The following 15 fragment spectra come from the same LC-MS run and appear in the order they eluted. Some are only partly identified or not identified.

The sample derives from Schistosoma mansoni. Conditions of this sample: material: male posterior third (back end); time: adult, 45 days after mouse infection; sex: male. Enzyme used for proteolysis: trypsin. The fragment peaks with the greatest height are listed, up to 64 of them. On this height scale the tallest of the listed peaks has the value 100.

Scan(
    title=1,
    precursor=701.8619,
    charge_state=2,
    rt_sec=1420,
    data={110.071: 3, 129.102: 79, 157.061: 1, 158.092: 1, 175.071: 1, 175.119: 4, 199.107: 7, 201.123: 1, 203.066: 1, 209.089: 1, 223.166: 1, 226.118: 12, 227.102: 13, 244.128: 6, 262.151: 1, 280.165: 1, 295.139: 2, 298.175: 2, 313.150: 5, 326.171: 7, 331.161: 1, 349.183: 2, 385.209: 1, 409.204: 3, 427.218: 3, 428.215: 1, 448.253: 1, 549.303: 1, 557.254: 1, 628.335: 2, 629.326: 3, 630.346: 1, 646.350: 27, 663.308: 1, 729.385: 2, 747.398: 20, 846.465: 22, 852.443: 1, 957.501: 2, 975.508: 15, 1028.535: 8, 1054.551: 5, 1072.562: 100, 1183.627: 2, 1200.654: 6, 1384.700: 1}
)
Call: IPDPFTHFVSSR (low)
Marked peaks: Imm-H at 110.071, y1-NH3+ at 158.092, y1+ at 175.119, y2+ at 262.151, a3+ at 298.175, b3+ at 326.171, y3+ at 349.183, y4+ at 448.253

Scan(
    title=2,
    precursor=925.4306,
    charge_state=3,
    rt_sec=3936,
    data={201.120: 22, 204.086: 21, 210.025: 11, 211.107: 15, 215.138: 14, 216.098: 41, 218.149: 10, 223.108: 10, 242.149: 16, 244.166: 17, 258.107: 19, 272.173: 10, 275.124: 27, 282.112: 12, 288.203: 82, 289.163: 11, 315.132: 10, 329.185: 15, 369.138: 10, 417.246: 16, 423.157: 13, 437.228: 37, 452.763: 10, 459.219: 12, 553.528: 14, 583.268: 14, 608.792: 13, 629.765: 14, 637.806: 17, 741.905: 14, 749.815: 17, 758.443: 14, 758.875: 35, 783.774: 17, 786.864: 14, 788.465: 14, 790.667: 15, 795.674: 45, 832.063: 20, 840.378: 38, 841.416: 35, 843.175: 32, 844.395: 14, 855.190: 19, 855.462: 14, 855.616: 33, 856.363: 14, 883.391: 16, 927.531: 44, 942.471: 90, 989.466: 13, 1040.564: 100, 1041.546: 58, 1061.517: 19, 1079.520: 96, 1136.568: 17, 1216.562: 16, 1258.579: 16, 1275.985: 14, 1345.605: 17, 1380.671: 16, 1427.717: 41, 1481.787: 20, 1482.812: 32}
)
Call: unidentified

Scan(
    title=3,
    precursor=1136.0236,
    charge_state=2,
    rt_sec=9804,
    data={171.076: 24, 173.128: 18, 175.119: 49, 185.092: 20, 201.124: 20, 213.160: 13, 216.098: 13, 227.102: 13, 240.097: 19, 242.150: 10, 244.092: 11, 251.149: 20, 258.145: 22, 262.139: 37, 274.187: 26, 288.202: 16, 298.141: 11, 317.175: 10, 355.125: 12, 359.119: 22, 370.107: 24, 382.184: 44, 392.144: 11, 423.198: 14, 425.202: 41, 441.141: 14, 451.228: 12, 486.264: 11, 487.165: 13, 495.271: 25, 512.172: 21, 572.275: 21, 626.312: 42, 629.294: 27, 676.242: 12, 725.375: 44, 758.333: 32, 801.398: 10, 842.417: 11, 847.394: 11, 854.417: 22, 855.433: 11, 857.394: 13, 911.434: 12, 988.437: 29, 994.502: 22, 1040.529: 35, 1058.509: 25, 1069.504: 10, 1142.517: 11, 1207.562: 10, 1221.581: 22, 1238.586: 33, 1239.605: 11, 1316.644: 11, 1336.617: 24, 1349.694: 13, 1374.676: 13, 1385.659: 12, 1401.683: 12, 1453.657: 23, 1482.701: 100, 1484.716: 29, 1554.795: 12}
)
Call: unknown

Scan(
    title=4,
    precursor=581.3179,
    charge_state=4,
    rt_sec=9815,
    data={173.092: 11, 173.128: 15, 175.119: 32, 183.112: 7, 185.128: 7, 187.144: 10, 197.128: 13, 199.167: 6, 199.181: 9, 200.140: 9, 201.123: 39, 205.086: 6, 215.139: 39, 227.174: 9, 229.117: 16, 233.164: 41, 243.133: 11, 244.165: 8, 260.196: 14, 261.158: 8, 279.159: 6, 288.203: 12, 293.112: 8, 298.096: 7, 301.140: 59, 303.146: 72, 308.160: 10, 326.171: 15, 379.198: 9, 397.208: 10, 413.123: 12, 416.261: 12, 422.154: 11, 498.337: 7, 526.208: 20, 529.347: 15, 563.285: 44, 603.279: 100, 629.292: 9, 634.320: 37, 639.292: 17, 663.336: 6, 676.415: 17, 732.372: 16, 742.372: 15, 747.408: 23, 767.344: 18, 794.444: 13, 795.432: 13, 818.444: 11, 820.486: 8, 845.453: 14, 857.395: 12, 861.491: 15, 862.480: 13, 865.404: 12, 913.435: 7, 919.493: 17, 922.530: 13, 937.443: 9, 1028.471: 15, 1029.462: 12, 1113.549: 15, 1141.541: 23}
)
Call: no peptide assigned

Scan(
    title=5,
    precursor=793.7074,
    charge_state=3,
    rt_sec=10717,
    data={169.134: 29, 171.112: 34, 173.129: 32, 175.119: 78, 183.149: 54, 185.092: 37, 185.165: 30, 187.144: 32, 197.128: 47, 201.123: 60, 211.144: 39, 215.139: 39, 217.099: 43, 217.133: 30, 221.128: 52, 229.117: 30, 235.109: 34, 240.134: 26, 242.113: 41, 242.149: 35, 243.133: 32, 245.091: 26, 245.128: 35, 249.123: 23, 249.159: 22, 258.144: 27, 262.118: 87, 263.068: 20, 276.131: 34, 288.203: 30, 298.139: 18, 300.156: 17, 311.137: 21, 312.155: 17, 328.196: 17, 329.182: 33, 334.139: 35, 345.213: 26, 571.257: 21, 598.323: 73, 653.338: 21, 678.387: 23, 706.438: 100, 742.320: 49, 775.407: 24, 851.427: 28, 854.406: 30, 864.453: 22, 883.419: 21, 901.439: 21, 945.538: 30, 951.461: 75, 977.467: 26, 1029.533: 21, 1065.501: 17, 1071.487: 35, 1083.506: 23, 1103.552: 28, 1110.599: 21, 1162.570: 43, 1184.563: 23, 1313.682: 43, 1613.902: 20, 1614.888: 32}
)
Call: M[Oxidation]DYEQIFQFALTDYSNHIK (very low)
Marked peaks: b2+ at 263.068, y5+ at 598.323, y8+ at 977.467

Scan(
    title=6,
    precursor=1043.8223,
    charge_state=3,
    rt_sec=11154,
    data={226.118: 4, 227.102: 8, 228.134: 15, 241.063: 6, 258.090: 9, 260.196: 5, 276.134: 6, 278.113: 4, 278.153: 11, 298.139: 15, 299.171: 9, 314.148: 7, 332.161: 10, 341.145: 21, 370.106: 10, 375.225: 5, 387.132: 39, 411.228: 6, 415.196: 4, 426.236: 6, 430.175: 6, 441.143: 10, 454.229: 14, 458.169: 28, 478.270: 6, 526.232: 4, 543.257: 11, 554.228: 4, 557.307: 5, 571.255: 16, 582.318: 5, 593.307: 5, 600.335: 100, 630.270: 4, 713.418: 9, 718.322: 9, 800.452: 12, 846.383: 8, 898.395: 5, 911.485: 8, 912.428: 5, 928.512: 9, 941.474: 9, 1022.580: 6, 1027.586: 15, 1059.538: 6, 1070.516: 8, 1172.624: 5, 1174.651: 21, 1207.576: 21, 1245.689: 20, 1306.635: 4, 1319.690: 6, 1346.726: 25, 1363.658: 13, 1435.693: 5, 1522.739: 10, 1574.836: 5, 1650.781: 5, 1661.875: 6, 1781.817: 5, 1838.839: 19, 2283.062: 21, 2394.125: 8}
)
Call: unknown

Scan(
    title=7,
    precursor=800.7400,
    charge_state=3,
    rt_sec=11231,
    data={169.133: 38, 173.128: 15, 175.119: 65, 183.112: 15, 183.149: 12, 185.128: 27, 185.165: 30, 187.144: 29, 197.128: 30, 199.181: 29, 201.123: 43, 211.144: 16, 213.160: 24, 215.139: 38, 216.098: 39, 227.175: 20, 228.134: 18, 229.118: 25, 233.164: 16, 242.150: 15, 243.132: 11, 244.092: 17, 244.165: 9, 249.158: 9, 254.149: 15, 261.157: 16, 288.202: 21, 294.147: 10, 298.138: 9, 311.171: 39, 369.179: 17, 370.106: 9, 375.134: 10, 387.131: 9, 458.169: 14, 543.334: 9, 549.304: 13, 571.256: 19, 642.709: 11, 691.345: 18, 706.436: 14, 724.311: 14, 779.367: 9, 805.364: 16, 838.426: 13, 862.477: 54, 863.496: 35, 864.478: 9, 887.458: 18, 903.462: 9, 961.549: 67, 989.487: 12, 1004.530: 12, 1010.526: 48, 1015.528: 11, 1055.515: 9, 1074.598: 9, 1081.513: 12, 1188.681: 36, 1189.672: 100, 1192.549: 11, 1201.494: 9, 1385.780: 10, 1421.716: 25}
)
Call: none found

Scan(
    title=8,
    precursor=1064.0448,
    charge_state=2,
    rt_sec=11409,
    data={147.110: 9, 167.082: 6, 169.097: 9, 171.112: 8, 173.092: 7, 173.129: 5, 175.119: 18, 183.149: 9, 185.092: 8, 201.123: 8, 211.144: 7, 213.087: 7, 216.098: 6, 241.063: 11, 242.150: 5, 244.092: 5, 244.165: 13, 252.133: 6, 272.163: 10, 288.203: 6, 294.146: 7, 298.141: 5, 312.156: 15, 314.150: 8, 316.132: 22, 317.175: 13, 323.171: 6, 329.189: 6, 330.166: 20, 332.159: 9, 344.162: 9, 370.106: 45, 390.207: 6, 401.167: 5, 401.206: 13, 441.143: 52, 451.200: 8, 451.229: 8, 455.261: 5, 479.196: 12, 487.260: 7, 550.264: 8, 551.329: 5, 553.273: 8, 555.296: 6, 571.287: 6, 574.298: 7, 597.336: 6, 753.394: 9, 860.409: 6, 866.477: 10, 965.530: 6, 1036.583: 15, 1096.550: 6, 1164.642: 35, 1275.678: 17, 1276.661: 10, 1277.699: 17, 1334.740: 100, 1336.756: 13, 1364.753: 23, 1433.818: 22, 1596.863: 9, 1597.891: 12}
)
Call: no reliable match

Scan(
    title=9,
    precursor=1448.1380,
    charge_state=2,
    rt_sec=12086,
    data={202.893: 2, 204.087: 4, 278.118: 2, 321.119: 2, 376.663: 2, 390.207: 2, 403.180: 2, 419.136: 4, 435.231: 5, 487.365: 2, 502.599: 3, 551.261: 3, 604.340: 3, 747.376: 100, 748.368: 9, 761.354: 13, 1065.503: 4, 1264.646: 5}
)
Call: no reliable match

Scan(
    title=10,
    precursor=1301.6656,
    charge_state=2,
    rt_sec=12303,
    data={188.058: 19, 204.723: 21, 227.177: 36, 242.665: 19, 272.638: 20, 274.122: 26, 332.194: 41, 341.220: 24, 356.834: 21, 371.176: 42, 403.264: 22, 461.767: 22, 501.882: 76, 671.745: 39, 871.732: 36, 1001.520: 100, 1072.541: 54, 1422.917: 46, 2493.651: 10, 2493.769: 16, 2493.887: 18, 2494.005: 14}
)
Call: unidentified

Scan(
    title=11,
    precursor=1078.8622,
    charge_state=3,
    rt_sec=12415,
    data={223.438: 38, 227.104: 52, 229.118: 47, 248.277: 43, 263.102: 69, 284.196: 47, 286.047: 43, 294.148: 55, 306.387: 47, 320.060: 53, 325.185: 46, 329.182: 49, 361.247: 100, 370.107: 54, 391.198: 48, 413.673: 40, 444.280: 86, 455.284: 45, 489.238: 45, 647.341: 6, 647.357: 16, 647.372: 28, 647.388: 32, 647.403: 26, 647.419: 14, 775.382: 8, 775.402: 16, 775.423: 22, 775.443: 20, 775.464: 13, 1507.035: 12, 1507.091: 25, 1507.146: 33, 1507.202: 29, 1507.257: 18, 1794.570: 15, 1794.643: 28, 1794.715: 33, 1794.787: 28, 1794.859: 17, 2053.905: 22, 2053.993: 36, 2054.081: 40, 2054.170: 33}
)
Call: no reliable match

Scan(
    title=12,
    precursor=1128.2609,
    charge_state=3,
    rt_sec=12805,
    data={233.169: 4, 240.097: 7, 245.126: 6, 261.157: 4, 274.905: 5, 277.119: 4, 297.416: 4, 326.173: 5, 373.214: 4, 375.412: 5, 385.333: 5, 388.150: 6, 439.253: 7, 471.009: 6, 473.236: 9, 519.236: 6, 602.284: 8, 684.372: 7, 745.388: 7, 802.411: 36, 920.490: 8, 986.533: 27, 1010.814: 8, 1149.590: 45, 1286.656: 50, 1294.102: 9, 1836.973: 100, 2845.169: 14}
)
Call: LNQQSPFVEEFLIPLDLIHYAIGAQGSNIR (low)
Marked peaks: PF internal at 245.126, FL internal at 261.157, EF internal at 277.119, IPLD internal at 439.253, PFVE internal at 473.236, y7+ at 745.388, y8+ at 802.411, y10+ at 986.533, y11+ at 1149.590, y12+ at 1286.656

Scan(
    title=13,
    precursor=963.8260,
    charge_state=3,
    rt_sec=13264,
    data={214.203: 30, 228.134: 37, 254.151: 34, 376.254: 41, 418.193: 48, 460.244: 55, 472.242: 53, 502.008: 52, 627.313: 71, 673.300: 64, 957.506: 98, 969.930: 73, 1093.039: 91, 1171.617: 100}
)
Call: unassigned

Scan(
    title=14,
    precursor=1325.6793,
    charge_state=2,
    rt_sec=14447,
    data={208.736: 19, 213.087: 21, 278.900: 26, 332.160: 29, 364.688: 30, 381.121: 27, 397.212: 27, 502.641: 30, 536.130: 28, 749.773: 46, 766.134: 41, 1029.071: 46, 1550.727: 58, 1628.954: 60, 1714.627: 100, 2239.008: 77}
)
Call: unidentified

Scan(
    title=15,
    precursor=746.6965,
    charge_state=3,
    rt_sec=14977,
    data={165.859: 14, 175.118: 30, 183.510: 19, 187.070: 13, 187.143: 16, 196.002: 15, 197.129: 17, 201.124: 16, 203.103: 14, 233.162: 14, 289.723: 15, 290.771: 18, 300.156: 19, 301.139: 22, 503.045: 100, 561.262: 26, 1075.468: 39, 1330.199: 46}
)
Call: unidentified